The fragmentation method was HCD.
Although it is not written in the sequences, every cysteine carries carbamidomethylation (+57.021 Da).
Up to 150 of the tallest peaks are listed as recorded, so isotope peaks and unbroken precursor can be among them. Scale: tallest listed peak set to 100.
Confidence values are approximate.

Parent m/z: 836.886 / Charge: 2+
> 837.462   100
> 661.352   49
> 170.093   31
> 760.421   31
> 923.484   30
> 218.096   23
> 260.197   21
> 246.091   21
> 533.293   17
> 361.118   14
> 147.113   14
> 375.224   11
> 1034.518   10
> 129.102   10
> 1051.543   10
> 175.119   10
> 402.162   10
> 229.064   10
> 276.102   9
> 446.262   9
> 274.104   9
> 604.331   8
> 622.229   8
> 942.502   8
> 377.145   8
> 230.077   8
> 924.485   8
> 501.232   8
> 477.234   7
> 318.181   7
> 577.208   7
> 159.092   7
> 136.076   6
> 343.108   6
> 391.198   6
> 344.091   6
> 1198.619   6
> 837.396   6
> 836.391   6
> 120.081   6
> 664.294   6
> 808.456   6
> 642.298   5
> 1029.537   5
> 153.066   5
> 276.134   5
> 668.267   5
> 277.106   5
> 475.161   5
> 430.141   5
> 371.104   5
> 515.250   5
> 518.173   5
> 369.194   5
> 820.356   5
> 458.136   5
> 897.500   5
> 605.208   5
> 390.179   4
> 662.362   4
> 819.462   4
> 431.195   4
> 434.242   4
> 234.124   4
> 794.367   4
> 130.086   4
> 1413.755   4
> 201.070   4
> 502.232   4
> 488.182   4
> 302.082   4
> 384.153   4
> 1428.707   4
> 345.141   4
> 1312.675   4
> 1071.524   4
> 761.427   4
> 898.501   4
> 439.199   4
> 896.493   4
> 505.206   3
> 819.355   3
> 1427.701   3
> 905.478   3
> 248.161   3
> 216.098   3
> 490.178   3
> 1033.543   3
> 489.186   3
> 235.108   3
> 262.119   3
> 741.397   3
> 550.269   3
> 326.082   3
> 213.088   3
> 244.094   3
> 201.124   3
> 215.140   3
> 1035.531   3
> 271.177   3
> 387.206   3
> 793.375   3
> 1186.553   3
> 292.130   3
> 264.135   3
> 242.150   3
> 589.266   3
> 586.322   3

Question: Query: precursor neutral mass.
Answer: 1671.757 Da [(m/z − 1.00728) × 2].

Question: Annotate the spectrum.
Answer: 147.113 = y1 +K, 260.197 = y2 +L, 375.224 = y3 +D, 446.262 = y4 +A, 533.293 = y5 +S, 604.331 = y6 +A, 661.352 = y7 +G, 760.421 = y8 +V, 923.484 = y9 +Y, 1051.543 = y10 +Q, 1198.619 = y11 +F, 246.091 = b2 +NM, 361.118 = b3 +D, 475.161 = b4 +N, 622.229 = b5 +F, 129.102 = y1-H2O, 130.086 = y1-NH3, 586.322 = y6-H2O, 905.478 = y9-H2O, 1034.518 = y10-NH3, 229.064 = b2-NH3, 343.108 = b3-H2O, 344.091 = b3-NH3, 458.136 = b4-NH3, 605.208 = b5-NH3, 218.096 = a2, 216.098 = internal-GAS, 230.077 = internal-DN, 234.124 = internal-NF-CO, 262.119 = internal-NF, 264.135 = internal-QY-CO, 274.104 = internal-SAD, 276.134 = internal-FQ, 292.130 = internal-QY, 345.141 = internal-ASAD, 377.145 = internal-DNF, 390.179 = internal-NFQ, 391.198 = internal-QYV, 439.199 = internal-FQY, 505.206 = internal-DNFQ, 120.081 = immonium F, 136.076 = immonium Y, 761.427 = y8 M+1, 924.485 = y9 M+1

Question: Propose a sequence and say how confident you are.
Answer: NMDNFQYVGASADLK (confidence 0.99)

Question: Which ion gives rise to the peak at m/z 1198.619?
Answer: m/z 1198.619 is labelled y11, which refers to the last 11 residues (FQYVGASADLK), charge 1+.

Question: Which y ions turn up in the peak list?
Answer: y1, y2, y3, y4, y5, y6, y7, y8, y9, y10 and y11.